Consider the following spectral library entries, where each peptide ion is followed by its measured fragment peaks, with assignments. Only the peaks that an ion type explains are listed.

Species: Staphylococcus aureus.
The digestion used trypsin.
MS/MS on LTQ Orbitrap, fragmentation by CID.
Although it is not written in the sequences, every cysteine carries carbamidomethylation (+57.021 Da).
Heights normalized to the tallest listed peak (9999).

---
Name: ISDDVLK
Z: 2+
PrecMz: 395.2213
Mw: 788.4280
ms2:
  147.113: 162  # y1
  173.128: 878  # a2
  201.123: 1573  # b2
  260.197: 157  # y2
  359.265: 351  # y3
  386.216: 2361  # p-H2O++
  431.177: 242  # b4
  474.292: 220  # y4
  530.245: 207  # b5
  589.318: 6699  # y5
  643.328: 284  # b6
  658.339: 310  # y6-H2O
  676.350: 9999  # y6
Certainty: firm, 99%

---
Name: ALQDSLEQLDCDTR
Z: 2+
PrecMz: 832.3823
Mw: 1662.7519
ms2:
  276.167: 832  # y2
  428.213: 686  # b4
  515.251: 928  # b5
  551.225: 3522  # y4
  610.320: 1010  # b6-H2O
  628.331: 1607  # b6
  666.252: 9999  # y5
  731.319: 1030  # y12-H2O++
  739.362: 1038  # b7-H2O
  740.325: 3198  # y12++
  757.372: 2374  # b7
  779.335: 6226  # y6
  867.422: 3536  # b8-H2O
  885.433: 3149  # b8
  890.375: 1021  # y7-NH3
  907.394: 5731  # y7
  980.506: 996  # b9-H2O
  981.494: 937  # b9-NH3
  998.516: 6403  # b9
  1036.438: 7863  # y8
  1113.543: 4345  # b10
  1149.523: 2581  # y9
  1236.550: 2415  # y10
  1351.578: 2008  # y11
  1388.601: 2201  # b12
  1489.656: 853  # b13
Certainty: firm, 99%

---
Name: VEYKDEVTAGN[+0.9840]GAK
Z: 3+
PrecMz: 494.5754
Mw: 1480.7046
ms2:
  201.123: 948  # a2
  229.118: 1916  # b2
  310.156: 2565  # y7++
  432.211: 3335  # b7++
  447.220: 6592  # y5
  473.729: 1143  # b8-H2O++
  482.735: 3860  # b8++
  488.573: 3567  # p-H2O+++
  509.248: 1480  # b9-H2O++
  518.257: 5714  # y6
  618.300: 797  # y12-H2O++
  619.305: 6351  # y7
  627.305: 9999  # y12++
  635.307: 595  # b5
  691.827: 1173  # y13++
  764.346: 1211  # b6
  863.414: 2871  # b7
Certainty: good, 90%